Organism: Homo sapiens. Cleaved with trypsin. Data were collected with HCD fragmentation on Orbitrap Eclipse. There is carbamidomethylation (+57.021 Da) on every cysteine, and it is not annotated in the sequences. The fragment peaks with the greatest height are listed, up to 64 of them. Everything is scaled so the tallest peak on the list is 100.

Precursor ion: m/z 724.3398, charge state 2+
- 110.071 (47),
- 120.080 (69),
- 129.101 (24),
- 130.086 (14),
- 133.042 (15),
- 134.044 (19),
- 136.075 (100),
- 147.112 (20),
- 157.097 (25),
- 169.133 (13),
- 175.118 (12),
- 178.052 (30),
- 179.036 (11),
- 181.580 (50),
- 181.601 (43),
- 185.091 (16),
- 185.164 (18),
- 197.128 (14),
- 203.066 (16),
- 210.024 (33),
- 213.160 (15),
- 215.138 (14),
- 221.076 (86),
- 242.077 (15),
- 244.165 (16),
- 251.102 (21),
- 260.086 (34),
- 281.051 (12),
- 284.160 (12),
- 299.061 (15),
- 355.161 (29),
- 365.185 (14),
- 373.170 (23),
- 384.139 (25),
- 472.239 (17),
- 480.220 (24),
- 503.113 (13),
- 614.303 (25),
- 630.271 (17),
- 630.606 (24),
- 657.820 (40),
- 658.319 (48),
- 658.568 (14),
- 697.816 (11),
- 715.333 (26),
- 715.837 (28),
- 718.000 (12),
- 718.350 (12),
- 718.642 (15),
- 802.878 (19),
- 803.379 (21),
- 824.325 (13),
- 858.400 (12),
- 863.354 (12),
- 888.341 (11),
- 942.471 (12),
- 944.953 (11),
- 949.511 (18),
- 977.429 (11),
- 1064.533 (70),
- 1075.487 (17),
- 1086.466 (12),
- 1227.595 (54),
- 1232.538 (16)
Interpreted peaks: 134.04 (y(1)+ +D), 221.08 (y(2)+ +S), 384.14 (y(3)+ +Y), 863.35 (y(7)+), 1075.49 (y(9)+ +VI), 260.09 (b(3)+ +DGS), 373.17 (b(4)+ +I), 472.24 (b(5)+ +V), 949.51 (b(9)+), 1064.53 (b(10)+ +D), 1227.60 (b(11)+ +Y), 614.30 (b(11)++), 657.82 (b(12)++ +S), 203.07 (y(2)-H2O+), 658.32 (y(12)-NH3++), 242.08 (b(3)-H2O+), 355.16 (b(4)-H2O+), 715.33 (precursor-H2O++), 185.16 (int(IV-CO)), 213.16 (int(IV)), 251.10 (int(YS)), 480.22 (int(HNLD)), 110.07 (immonium H), 136.08 (immonium Y), 715.84 (precursor-H2O++ 13C)
Top hit: DGSIVIHNLDYSD
Est. probability: 99%
Mods: none; Molecular formula: C62H94N16O24; Calculated monoisotopic mass: 1446.6627 Da; Precursor error: +1.6 ppm; Share of listed intensity explained: 53%; Bonds covered: 8 of 12; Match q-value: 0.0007; Protein match: Myelin protein P0 (MPZ, P25189); Residues: 109-121; Observed mass: 1446.665 Da; Order not shown by the fragments: D1-S3, H7-L9